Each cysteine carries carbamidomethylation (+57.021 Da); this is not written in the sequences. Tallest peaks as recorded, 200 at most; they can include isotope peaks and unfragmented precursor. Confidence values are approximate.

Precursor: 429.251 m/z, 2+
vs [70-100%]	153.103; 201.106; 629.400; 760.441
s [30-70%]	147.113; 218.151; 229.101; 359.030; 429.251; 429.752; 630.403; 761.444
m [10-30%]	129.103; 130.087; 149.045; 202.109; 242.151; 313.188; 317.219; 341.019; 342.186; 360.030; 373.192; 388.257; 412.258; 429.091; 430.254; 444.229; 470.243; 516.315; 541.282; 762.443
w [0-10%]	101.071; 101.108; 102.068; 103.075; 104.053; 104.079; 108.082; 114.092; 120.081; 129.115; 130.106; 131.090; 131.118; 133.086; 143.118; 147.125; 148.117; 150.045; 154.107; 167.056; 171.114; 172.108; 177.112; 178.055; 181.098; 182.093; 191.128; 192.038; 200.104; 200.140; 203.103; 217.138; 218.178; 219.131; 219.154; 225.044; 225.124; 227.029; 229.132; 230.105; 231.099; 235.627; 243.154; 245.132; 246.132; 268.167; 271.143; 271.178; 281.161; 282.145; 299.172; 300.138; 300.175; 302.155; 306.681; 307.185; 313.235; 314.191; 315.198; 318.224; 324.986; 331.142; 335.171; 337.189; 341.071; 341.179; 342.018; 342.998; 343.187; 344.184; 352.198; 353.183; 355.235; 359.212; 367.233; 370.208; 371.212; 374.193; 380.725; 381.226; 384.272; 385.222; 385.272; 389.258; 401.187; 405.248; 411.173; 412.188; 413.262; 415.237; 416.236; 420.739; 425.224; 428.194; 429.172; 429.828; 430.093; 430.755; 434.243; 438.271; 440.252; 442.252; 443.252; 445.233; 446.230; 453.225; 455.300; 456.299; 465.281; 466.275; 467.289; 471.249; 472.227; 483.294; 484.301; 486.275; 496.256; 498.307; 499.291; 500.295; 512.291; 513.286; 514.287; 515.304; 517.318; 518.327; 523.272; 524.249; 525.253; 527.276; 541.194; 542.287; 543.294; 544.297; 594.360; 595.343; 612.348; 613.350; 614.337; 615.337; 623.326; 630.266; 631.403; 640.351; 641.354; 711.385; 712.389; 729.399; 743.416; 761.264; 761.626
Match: LQMPAGLK (fairly confident)
Modifications: none
Cleavages seen: 5 of 7
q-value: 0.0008
Precursor neutral mass: 856.487 Da
Marked peaks:
Imm-Q 101.071
Imm-K 101.108
Imm-M 104.053
y1-H2O 129.103
y1-NH3 130.087
y1-H2O isotope 130.106
y1-NH3 isotope 131.090
y1 147.113
y1 isotope 148.117
b2-NH3 225.124
b2 242.151
b2 isotope 243.154
y3 317.219
y3 isotope 318.224
b3 373.192
b3 isotope 374.193
y4 388.257
y4 isotope 389.258
precursor-NH3²⁺ 420.739
precursor²⁺ 429.251
precursor²⁺ isotope 429.752
precursor²⁺ 2nd isotope 430.254
precursor²⁺ 3rd isotope 430.755
a4 442.252
b4 470.243
b4 isotope 471.249
a5 513.286
a5 isotope 514.287
b5-H2O 523.272
b5 541.282
b5 isotope 542.287
b7 711.385
b7 isotope 712.389

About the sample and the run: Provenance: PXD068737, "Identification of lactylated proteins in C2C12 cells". The material is from Mus musculus. The study examines a lactate-responsive subtype of mitochondria-derived vesicles in mouse C2C12 muscle cells. Cells treated with lactate were lysed and lactylated proteins were enriched by immunoprecipitation with an anti-lactyl-lysine antibody and identified by LC-MS/MS. A single immunoprecipitation run is deposited. Conditions of this sample: strain: C2C12; material: cells; treatment: lactate; dose: 50 mM; extract: anti-lactyl-lysine immunoprecipitation. Proteolysis: trypsin. Instrument: Orbitrap Exploris 480 (fragmentation by HCD).